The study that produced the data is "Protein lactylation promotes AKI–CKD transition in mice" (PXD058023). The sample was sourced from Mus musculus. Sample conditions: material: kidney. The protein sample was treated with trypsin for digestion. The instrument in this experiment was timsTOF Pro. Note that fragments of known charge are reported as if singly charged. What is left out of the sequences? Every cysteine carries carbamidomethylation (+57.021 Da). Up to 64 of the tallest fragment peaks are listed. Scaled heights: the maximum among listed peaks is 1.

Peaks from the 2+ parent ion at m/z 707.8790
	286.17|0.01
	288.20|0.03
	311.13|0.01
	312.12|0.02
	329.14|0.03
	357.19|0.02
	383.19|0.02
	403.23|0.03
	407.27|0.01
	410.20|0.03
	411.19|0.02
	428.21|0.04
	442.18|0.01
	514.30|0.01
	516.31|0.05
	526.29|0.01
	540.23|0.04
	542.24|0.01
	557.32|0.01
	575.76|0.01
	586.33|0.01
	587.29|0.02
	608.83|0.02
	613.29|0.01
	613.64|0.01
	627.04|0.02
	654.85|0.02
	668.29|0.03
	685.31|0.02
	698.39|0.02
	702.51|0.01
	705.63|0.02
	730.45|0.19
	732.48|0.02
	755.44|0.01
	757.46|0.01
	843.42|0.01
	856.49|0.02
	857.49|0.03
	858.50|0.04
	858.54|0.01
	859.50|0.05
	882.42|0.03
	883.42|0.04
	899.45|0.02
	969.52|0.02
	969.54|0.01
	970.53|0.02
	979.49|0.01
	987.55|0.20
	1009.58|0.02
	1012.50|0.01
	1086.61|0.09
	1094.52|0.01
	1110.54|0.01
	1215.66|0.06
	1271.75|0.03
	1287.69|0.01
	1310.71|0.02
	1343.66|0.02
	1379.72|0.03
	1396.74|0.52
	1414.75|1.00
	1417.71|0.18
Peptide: QAEVEQK(hib)IDLR - high
Mods: hydroxyisobutyrylation on K7; Chemical formula: C60H103N17O22; Monoisotopic mass: 1413.7464 Da; Precursor error: -2.1 ppm; Matched intensity: 60%; Bond coverage: 8 of 10; Protein match: Catechol O-methyltransferase domain-containing protein 1 (Comtd1, Q8BIG7); Position in protein: 149-159; Organism: Mus musculus; Measured neutral mass: 1413.743 Da
Peak identities: prec = 1414.75, y7 = 987.55, y5 = 730.45, y8 = 1086.61, y9 = 1215.66, y4 = 516.31, b5-17 = 540.23, b4 = 428.21, y6 = 858.50, b3 = 329.14, b7-17 = 882.42, y2 = 288.20, b4-18 = 410.20, b6-17 = 668.29, y3 = 403.23, b4-17 = 411.19, y7-17 = 970.53, b3-17 = 312.12, b6 = 685.31, b7 = 899.45, b9-17 = 1110.54, b3-18 = 311.13, y7-18 = 969.54